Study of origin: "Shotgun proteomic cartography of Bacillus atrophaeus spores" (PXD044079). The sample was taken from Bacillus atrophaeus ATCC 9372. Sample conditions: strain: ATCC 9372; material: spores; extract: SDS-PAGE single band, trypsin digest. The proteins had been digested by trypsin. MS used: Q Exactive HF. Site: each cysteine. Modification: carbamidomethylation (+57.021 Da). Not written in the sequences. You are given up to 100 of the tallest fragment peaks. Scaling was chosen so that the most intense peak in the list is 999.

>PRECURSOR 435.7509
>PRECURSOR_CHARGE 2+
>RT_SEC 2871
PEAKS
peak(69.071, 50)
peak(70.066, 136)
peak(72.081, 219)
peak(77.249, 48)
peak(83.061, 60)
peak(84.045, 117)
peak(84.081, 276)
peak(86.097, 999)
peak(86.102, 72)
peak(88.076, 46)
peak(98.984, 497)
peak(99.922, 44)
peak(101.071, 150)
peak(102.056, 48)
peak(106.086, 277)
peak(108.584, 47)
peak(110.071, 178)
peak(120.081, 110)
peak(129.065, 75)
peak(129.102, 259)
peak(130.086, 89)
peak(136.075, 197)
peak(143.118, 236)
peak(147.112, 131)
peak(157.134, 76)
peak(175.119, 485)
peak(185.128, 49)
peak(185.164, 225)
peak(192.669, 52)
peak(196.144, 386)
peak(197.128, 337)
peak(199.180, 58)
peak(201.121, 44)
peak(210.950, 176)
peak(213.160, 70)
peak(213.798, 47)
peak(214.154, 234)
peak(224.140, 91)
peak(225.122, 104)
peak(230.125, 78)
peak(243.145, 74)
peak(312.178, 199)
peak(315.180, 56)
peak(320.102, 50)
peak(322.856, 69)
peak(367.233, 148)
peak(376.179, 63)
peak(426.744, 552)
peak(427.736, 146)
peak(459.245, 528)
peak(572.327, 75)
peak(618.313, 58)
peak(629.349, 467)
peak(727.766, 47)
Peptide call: QLGIFHR
Confidence: 99%
Mods: none; Theoretical neutral mass: 869.4872 Da; Precursor error: +0.1 ppm; Explained intensity: 46%; Bond coverage: 5 of 6; Source protein: N-acetylglucosamine-6-phosphate deacetylase (BATR1942_15410, A0ABM5M1L3); Precursor neutral mass: 869.487 Da
Peak identities: 84.05 immonium Q-NH3; 86.10 immonium L/I; 101.07 a1; 110.07 immonium H; 120.08 immonium F; 175.12 y1; 214.15 a2; 224.14 b2-H2O; 225.12 b2-NH3; 312.18 y2; 315.18 y5++; 426.74 precursor-H2O++; 459.25 y3; 572.33 y4; 629.35 y5